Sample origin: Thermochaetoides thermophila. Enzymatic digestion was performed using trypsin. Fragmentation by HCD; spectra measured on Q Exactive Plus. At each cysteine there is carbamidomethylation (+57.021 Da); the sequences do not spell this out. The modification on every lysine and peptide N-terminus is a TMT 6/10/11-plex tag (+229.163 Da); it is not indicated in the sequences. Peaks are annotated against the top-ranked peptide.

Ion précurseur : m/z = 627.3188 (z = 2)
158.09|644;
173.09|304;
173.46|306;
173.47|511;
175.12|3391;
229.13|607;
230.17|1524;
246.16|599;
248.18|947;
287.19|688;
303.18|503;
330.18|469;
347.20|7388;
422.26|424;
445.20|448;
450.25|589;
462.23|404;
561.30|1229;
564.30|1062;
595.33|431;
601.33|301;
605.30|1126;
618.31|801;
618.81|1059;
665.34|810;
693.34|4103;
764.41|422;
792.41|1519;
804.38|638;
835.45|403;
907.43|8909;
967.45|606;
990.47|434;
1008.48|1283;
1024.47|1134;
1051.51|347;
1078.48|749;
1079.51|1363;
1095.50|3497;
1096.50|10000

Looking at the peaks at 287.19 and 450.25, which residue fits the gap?
For a gap of 163.06, the match is tyrosine (Y), with residue mass 163.06.

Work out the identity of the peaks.
158.09: y1-NH3, 173.09: int(TA), 175.12: y1, 229.13: y2-NH3, 230.17: tag ion, 246.16: y2, 287.19: b1, 330.18: y3-NH3, 347.20: y3, 422.26: a2, 445.20: y4-NH3, 450.25: b2, 462.23: y4, 561.30: y5, 564.30: b3, 618.31: p-H2O^2+, 618.81: p-NH3^2+, 665.34: a4, 693.34: b4, 764.41: a5, 792.41: b5, 804.38: y7, 907.43: b6, 967.45: y8, 990.47: b7-H2O, 1008.48: b7

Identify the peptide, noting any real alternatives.
GYNEVDTAR
Posterior probability: 99%
Runners-up: n/a

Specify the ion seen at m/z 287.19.
Peak at m/z 287.19, assigned b1: the first residue (G), charge 1+.